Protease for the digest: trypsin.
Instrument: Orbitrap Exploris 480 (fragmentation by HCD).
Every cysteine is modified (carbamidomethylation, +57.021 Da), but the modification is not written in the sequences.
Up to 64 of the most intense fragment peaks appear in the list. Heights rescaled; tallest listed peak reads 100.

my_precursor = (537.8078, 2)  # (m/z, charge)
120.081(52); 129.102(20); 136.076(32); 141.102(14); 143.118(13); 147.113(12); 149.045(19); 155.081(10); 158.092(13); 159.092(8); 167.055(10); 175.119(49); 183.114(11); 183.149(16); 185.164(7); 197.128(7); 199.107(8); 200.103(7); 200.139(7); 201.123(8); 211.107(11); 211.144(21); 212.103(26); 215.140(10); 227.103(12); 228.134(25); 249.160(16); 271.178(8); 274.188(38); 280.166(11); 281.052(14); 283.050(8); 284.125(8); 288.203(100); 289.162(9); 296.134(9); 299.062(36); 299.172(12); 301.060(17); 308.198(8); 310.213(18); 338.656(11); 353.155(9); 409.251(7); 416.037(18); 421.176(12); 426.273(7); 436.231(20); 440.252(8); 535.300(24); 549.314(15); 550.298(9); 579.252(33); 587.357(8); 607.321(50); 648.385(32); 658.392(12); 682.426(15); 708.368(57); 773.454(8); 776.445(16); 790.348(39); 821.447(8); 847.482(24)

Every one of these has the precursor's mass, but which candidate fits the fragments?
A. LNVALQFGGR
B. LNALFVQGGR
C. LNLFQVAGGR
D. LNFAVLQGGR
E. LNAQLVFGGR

The peptide is LNAQLVFGGR (E). The b and y ions that match come to 5 for A, 7 for B, 4 for C, 5 for D and 9 for E.

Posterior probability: 99%
Fragment assignments:
Imm-F	120.081
y1-17	158.092
y1	175.119
a2	200.139
b2-17	211.107
b2	228.134
a3	271.178
y3	289.162
b3	299.172
y4	436.231
y5	535.300
y6	648.385
y7	776.445
y8	847.482